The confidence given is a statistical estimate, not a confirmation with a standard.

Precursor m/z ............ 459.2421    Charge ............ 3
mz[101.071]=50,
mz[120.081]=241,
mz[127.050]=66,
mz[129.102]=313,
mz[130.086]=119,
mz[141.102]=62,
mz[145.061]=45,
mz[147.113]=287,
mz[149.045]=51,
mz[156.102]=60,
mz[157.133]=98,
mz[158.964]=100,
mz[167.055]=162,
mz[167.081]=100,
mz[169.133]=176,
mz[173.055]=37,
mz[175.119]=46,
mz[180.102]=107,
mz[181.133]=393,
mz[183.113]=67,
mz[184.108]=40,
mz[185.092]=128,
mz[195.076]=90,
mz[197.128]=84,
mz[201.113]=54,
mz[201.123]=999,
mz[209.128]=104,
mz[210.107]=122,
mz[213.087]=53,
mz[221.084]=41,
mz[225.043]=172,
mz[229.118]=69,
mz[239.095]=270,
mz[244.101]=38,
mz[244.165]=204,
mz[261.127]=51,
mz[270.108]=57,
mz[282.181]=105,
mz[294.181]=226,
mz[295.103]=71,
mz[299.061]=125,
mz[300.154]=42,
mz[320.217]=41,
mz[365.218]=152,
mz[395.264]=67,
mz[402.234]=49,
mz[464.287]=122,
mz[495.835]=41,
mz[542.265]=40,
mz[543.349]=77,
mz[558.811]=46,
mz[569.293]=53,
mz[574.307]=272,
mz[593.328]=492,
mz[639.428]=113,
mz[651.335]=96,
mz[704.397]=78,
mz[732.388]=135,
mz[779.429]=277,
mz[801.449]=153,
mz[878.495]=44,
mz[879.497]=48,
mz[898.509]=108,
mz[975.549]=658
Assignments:
147.11: y1 +K
294.18: y2 +F
651.34: y5 +EDI
779.43: y6 +K
878.50: y7 +V
975.55: y8 +P
574.31: y10++ +GD
229.12: b2 +DI
129.10: y1-H2O
130.09: y1-NH3
201.12: a2
270.11: GDP internal
569.29: PVKED internal
120.08: F immonium
879.50: y7 iso1
Best hit: DIGDPVKEDIFK (confident, 99%)
PTMs: none
Formula: C62H98N14O21
Theoretical neutral mass: 1374.7031 Da
Precursor error: +1.0 ppm
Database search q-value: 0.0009
Species: Nitrososphaera viennensis

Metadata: The sample comes from Nitrososphaera viennensis EN76. Recorded for this sample: strain: EN76; material: membrane fraction; medium: freshwater medium with ammonium chloride and pyruvate; setting: continuous bioreactor culture; extract: n-dodecyl-beta-D-maltoside solubilised membrane proteins, gel bands. The peptides result from digestion with trypsin. Data were collected on Q Exactive HF. These are deconvoluted peaks, so an ion of higher charge, the precursor included, can appear at its 1+ m/z.